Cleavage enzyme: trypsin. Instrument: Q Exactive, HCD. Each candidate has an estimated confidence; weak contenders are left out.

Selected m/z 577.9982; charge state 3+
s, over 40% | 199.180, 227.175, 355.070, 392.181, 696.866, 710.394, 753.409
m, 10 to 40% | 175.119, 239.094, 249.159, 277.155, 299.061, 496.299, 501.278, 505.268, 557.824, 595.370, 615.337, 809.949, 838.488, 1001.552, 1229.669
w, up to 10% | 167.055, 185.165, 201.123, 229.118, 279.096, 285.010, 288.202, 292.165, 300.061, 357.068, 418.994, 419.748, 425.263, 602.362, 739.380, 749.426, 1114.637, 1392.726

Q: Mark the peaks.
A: y1 = 175.12; a2 = 199.18; internal DL-CO = 201.12; b2 = 227.18; internal DL = 229.12; internal LY-CO = 249.16; internal LY = 277.16; internal YD = 279.10; y2 = 288.20; internal YK = 292.17; internal LYD = 392.18; y7(2+) = 419.75; y3 = 425.26; y4 = 496.30; y8(2+) = 501.28; internal LLYD = 505.27; y9(2+) = 557.82; y5 = 595.37; y10(2+) = 615.34; y11(2+) = 696.87; y6 = 710.39; y12(2+) = 753.41; y13(2+) = 809.95; y7 = 838.49; y8 = 1001.55; y9 = 1114.64; y10 = 1229.67; y11 = 1392.73

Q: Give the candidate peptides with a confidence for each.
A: LLLYDLYKDVAHLR
Confidence in the match: 99%

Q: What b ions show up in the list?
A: b2.

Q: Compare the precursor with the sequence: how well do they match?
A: From the calculated m/z, 577.9979, an error of +0.5 ppm follows.